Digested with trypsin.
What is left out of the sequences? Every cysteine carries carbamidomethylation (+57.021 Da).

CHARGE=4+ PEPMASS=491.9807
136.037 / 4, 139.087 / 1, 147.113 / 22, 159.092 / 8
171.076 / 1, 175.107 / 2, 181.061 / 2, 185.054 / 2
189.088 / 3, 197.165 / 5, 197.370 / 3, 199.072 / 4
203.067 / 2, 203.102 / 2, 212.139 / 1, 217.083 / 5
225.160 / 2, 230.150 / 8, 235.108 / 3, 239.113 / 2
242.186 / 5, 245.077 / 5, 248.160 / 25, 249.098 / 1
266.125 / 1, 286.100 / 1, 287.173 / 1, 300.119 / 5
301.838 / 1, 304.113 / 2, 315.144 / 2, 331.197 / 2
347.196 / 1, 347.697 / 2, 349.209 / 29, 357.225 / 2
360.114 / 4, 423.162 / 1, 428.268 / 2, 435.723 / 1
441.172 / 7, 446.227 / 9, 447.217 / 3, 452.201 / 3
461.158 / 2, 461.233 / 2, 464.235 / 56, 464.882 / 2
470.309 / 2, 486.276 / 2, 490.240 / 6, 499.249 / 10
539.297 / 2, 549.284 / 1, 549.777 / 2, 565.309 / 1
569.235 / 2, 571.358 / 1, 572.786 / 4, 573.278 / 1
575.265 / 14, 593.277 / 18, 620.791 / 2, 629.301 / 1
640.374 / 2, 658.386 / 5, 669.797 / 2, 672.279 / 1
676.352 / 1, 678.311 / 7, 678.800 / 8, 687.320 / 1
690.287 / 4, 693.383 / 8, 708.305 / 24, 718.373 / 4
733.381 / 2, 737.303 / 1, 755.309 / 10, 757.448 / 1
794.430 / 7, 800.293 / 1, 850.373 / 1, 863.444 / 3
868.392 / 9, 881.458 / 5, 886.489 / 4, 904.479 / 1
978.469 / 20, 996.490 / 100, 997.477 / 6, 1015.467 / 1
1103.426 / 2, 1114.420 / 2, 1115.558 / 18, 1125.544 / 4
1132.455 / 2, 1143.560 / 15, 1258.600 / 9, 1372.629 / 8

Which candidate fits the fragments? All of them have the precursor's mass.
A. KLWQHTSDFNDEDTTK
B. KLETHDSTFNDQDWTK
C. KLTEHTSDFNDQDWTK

Best fit: A
Tally of matched b and y ions: 17 for A, 4 for B and 4 for C.

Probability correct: 99%
Fragment ions:
147.113 y1
159.092 immonium W
171.076 internal-TS-H2O
175.107 y3^2+
185.054 internal-SD-H2O
189.088 internal-TS
199.072 internal-DT-H2O
203.067 internal-SD
203.102 internal-TT
217.083 internal-DT
225.160 b2-NH3
230.150 y2-H2O
239.113 internal-HT
242.186 b2
245.077 internal-DE
248.160 y2
266.125 internal-QH
304.113 internal-TSD
315.144 internal-WQ
331.197 y3-H2O
347.196 b5^2+
349.209 y3
428.268 b3
441.172 internal-HTSD
446.227 y4-H2O
452.201 internal-WQH
464.235 y4
490.240 b8-NH3^2+
539.297 b4-NH3
575.265 y5-H2O
593.277 y5
620.791 b10-NH3^2+
629.301 b10^2+
676.352 b5-NH3
678.311 b11-NH3^2+
693.383 b5
708.305 y6
794.430 b6
850.373 b14-H2O^2+
881.458 b7
996.490 b8
1115.558 a9
1125.544 b9-H2O
1143.560 b9
1372.629 b11